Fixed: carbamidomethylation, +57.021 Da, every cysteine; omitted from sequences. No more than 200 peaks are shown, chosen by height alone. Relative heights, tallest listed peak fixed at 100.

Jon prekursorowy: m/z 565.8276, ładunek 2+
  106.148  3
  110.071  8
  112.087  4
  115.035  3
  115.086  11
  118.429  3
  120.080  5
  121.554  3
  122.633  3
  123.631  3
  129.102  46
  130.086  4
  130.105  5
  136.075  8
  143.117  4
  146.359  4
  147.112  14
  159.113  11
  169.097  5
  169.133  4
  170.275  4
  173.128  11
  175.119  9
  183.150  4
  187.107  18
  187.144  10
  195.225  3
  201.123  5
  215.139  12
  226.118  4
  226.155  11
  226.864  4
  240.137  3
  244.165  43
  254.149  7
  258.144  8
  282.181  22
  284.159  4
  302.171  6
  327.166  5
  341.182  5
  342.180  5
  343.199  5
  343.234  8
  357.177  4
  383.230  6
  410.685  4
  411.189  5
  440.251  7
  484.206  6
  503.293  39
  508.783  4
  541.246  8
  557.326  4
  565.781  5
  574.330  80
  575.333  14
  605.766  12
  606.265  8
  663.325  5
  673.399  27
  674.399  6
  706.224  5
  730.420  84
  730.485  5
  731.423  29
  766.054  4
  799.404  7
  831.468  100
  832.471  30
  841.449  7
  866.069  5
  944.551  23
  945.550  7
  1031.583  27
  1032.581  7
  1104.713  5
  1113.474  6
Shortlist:
1) VSLTGVAGGTIR | 99%
Elemental formula: C48H87N15O16
Theoretical neutral mass: 1129.6455 Da
Bond coverage: 8 of 11
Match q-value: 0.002
Protein: SusC-like TonB-dependent receptor (Fjoh_0403, A5FMY7)
Location: 580-591
Organism: Flavobacterium johnsoniae
Measured neutral mass: 1129.641 Da
Peptide ends: one end was not made by the enzyme
Order not fixed by the main ion series: G8-I11
Peak identities:
831.468 → y9
730.420 → y8
574.330 → y6
503.293 → y5
832.471 → y9 iso1
731.423 → y8 iso1
673.399 → y7
1031.583 → y11
944.551 → y10
282.181 → b3-H2O
187.107 → b2
575.333 → y6 iso1
215.139 → internal-LT
159.113 → a2
173.128 → internal-SL-CO
187.144 → internal-LT-CO
175.119 → y1
258.144 → internal-TGV
1032.581 → y11 iso1
440.251 → b5-H2O
945.550 → y10 iso1
383.230 → b4-H2O
674.399 → y7 iso1
302.171 → internal-SLT
201.123 → internal-SL
169.097 → b2-H2O
557.326 → b6
284.159 → internal-SLT-H2O
112.087 → Imm-R-NH3

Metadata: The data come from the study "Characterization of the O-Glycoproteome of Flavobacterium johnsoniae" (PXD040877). Sample species: Flavobacterium johnsoniae UW101. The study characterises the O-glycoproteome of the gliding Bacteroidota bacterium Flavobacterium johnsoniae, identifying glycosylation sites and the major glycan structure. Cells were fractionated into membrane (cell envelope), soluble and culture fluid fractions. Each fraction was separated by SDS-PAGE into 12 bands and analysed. Sample conditions: strain: UW101; extract: SDS-PAGE gel bands, trypsin digest. Proteins were subjected to digestion with trypsin. Tandem mass spectra were obtained on Orbitrap Fusion Lumos.